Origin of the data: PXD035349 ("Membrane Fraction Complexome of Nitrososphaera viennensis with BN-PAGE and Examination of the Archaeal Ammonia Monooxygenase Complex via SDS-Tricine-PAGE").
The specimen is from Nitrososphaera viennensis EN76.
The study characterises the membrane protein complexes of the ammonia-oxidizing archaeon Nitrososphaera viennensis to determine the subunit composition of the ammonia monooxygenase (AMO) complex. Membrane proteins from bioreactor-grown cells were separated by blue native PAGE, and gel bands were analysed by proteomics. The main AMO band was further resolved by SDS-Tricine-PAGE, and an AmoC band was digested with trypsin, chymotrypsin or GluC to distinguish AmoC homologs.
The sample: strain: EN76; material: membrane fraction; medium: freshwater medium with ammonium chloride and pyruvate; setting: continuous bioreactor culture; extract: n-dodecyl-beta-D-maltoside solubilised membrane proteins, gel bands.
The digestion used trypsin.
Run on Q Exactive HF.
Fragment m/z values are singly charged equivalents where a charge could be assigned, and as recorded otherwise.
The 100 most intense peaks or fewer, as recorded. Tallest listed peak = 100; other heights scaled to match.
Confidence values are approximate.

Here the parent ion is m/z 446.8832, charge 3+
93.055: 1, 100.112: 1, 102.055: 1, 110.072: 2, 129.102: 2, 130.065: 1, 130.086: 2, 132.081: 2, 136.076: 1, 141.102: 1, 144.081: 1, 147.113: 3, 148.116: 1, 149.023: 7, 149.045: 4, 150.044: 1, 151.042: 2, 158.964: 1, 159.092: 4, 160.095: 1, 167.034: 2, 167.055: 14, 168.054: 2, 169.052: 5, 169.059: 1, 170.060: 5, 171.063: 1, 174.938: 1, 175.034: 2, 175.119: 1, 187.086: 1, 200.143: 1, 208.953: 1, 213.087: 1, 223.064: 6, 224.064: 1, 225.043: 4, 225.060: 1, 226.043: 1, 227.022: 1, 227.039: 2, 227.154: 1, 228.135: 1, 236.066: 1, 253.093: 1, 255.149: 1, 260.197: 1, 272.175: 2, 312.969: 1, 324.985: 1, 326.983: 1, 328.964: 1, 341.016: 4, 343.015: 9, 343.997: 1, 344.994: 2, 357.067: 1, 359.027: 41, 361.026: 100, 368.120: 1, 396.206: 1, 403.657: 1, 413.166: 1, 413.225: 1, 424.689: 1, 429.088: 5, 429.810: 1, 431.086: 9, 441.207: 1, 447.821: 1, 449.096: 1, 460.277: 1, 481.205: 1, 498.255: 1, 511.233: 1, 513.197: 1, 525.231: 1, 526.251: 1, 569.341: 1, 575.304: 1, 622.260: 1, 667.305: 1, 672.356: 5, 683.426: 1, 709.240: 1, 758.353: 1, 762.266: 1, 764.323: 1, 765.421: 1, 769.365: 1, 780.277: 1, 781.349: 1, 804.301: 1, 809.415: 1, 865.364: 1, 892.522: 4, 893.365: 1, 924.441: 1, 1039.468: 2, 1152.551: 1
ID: WIN[Deamidated]DHPDEALK [0.90]
Mods: deamidation on N3
Molecular formula: C60H87N15O20
Error: +1.9 ppm
Cleavages seen: 9 of 10
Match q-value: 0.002
Protein match: ABC uptake transporter, substrate-binding protein (NVIE_024150, A0A060HND3)
Protein positions: 276-286
Order not fixed by the main ion series: E8-A9
Fragment annotation: imm E (102.055); imm H (110.072); y1-H2O (129.102); y1-NH3 (130.086); y1 (147.113); y1 13C (148.116); imm W (159.092); imm W 13C (160.095); y2 (260.197); a2 (272.175); y7-H2O²⁺ (396.206); precursor-NH3³⁺ (441.207); y4 (460.277); y9-H2O²⁺ (511.233); b4-NH3 (513.197); y5 (575.304); y6 (672.356); y7 (809.415); y8 (924.441); y9 (1039.468); y10 (1152.551)